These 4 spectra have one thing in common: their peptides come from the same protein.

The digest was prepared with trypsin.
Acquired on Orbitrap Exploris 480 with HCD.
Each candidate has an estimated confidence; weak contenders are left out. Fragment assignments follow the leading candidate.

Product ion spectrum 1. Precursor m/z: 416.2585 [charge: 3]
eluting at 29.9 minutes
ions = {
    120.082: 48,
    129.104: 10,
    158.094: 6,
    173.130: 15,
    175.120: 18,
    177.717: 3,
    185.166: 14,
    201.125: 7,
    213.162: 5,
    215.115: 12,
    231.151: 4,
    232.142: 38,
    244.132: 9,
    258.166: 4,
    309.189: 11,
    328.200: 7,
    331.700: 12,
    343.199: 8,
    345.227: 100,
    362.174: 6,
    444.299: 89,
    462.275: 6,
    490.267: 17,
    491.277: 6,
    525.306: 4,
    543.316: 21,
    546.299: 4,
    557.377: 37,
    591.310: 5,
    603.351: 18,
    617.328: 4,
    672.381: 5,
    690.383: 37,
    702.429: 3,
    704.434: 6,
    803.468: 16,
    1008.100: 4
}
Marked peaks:
* 175.12 = y1 +R
* 232.14 = y2 +G
* 345.23 = y3 +L
* 444.30 = y4 +V
* 557.38 = y5 +L
* 201.13 = b2 +TV
* 543.32 = b5 +KDV
* 690.38 = b6 +F
* 803.47 = b7 +L
* 158.09 = y1-17
* 215.12 = y2-17
* 328.20 = y3-17
* 525.31 = b5-18
* 672.38 = b6-18
* 173.13 = a2
* 185.17 = internal LV-28
* 213.16 = internal LV
* 244.13 = internal KD
* 343.20 = internal VKD
* 362.17 = internal DVF
* 490.27 = internal KDVF
* 120.08 = imm(F)
Peptide candidates:
#1 TVKDVFLVLGR (0.99)

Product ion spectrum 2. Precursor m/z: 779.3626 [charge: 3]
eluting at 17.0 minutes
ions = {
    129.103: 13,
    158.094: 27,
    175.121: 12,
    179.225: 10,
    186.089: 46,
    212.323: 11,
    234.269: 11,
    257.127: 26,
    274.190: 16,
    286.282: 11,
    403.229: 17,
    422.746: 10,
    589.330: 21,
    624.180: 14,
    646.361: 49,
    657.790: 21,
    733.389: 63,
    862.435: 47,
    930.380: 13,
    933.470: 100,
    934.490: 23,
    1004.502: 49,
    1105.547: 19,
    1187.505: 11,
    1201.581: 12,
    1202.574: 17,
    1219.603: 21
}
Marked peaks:
* 175.12 = y1 +R
* 274.19 = y2 +V
* 403.23 = y3 +E
* 589.33 = y5 +SV
* 646.36 = y6 +G
* 733.39 = y7 +S
* 862.44 = y8 +E
* 933.47 = y9 +A
* 1004.50 = y10 +A
* 1105.55 = y11 +T
* 1219.60 = y12 +N
* 186.09 = b2 +NA
* 257.13 = b3 +A
* 1201.58 = y12-18
* 1202.57 = y12-17
* 158.09 = a2
Peptide candidates:
#1 NAAQTSDAAESANTAAESGSVEVR (0.99)

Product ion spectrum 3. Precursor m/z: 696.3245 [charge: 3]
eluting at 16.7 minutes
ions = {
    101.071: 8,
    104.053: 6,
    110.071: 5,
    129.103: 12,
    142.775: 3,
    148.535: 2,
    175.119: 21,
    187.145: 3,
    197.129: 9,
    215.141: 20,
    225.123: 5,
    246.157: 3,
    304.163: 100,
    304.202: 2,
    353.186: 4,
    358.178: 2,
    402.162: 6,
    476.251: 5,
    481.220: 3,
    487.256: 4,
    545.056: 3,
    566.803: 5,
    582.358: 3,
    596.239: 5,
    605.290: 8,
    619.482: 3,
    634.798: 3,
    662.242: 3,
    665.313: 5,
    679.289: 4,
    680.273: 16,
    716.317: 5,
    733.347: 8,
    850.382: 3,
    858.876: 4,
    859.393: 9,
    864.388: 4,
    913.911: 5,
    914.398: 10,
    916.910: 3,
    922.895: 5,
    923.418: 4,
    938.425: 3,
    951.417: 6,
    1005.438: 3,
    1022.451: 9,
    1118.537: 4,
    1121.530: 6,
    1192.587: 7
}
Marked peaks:
* 175.12 = y1 +R
* 246.16 = y2 +A
* 476.25 = y4 +TE
* 605.29 = y5 +E
* 733.35 = y6 +Q
* 864.39 = y7 +M
* 951.42 = y8 +S
* 1022.45 = y9 +A
* 1121.53 = y10 +V
* 665.31 = y12(2+) +HA
* 858.88 = y16(2+)
* 922.90 = y17(2+) +Q
* 358.18 = y3-17
* 716.32 = y6-17
* 1005.44 = y9-17
* 850.38 = y16-17(2+)
* 913.91 = y17-18(2+)
* 914.40 = y17-17(2+)
* 225.12 = b2-18
* 353.19 = b3-18
* 1118.54 = b11-18
* 215.14 = a2
* 101.07 = imm(Q)
* 104.05 = imm(M)
* 110.07 = imm(H)
Peptide candidates:
#1 EIQDGSQHAVASMQETEAR (0.99)

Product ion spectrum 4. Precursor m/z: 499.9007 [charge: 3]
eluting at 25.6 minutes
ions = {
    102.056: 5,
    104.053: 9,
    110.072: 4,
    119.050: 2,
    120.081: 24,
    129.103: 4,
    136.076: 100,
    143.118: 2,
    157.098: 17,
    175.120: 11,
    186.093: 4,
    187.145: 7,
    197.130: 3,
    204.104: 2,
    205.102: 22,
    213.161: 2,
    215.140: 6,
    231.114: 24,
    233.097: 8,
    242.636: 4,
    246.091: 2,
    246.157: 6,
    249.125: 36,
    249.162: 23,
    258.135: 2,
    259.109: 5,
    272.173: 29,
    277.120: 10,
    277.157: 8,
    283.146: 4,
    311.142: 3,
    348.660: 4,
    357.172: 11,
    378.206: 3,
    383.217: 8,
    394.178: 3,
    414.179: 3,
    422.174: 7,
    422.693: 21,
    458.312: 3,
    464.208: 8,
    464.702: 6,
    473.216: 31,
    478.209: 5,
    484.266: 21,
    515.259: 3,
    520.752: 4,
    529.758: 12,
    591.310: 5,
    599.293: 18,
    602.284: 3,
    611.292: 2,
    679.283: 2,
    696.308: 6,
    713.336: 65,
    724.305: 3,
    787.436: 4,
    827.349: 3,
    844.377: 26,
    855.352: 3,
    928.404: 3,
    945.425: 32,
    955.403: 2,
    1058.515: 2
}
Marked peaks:
* 175.12 = y1 +R
* 246.16 = y2 +A
* 383.22 = y3 +H
* 484.27 = y4 +T
* 242.64 = y4(2+)
* 599.29 = y5 +D
* 713.34 = y6 +N
* 357.17 = y6(2+)
* 844.38 = y7 +M
* 422.69 = y7(2+)
* 945.43 = y8 +T
* 473.22 = y8(2+)
* 1058.52 = y9 +L
* 529.76 = y9(2+)
* 611.29 = y10(2+) +Y
* 277.12 = b2 +EF
* 696.31 = y6-17
* 348.66 = y6-17(2+)
* 827.35 = y7-17
* 414.18 = y7-17(2+)
* 928.40 = y8-17
* 464.21 = y8-18(2+)
* 464.70 = y8-17(2+)
* 520.75 = y9-18(2+)
* 602.28 = y10-18(2+)
* 259.11 = b2-18
* 422.17 = b3-18
* 102.06 = a1
* 249.13 = a2
* 187.15 = internal LT-28
* 197.13 = internal LT-18
* 205.10 = internal TM-28
* 215.14 = internal LT
* 233.10 = internal TM
* 246.09 = internal MN
* 249.16 = internal YL-28
* 277.16 = internal YL
* 283.15 = internal FY-28
* 311.14 = internal FY
* 378.21 = internal YLT
* 104.05 = imm(M)
* 110.07 = imm(H)
* 120.08 = imm(F)
* 136.08 = imm(Y)
Peptide candidates:
#1 EFYLTMNDTHAR (0.99)

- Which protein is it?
  Chemotaxis protein (C3Y92_11830, A0A4P6HL56, Solidesulfovibrio carbinolicus).

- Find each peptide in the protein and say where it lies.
  NAAQTSDAAESANTAAESGSVEVR (290-313), EIQDGSQHAVASMQETEAR (405-423), TVKDVFLVLGR (586-596), EFYLTMNDTHAR (617-628).

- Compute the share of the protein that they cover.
  Residues covered: 66; residues in the protein: 709; coverage: 9%.